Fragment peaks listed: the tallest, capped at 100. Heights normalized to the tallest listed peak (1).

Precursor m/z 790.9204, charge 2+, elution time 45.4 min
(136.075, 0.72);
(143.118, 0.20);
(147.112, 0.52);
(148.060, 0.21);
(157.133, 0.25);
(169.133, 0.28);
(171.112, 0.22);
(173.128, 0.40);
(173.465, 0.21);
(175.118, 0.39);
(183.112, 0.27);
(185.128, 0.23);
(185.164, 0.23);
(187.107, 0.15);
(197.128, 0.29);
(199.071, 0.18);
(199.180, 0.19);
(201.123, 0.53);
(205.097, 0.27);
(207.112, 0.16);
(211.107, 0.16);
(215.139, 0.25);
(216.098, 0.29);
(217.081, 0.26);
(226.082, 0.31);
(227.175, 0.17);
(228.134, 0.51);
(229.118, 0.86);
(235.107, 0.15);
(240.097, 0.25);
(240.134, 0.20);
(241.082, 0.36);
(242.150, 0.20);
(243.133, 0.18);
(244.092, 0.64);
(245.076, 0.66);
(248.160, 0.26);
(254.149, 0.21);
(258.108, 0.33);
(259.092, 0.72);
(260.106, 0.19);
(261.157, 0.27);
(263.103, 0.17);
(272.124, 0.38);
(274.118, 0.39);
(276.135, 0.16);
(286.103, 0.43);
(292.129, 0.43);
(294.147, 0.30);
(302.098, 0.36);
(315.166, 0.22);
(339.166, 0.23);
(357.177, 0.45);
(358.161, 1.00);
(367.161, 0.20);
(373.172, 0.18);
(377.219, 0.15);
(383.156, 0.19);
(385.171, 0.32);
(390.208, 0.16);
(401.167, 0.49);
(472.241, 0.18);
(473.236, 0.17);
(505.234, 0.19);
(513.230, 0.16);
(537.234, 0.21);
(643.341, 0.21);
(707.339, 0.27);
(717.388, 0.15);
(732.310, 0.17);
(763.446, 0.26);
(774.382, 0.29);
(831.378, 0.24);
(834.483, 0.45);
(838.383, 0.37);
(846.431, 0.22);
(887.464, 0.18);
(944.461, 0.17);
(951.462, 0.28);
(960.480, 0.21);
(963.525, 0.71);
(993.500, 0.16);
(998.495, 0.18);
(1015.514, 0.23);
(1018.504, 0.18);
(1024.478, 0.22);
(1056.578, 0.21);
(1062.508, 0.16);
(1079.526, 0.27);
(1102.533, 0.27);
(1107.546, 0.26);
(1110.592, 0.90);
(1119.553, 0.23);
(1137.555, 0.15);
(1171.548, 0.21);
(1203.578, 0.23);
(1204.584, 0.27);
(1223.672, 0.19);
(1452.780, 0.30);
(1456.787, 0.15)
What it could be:
  LDELFEAYRPVTK, 99%
Molecular formula: C73H113N17O22; Share of listed intensity explained: 24%; Bond coverage: 9 of 12; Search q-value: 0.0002; Order not fixed by the main ion series: L1-D2, Y8-R9, P10-V11
Peak assignments: 136.075 immonium Y, 147.112 y1, 201.123 a2, 211.107 b2-H2O, 229.118 b2, 248.160 y2, 358.161 b3, 763.446 y6, 834.483 y7, 963.525 y8, 1110.592 y9, 1119.553 b9-H2O, 1137.555 b9, 1223.672 y10
Likely also present: VGDEVQIM[Oxidation]GLGADMK, charge 2, m/z 789.88; its peaks: 272.124 b3, 401.167 b4, 838.383 y8, 951.462 y9, 1079.526 y10

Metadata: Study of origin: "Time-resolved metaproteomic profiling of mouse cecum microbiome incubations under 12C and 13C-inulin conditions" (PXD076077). Enzyme used for proteolysis: trypsin. Fragmentation was carried out by HCD, with Orbitrap Fusion as the instrument.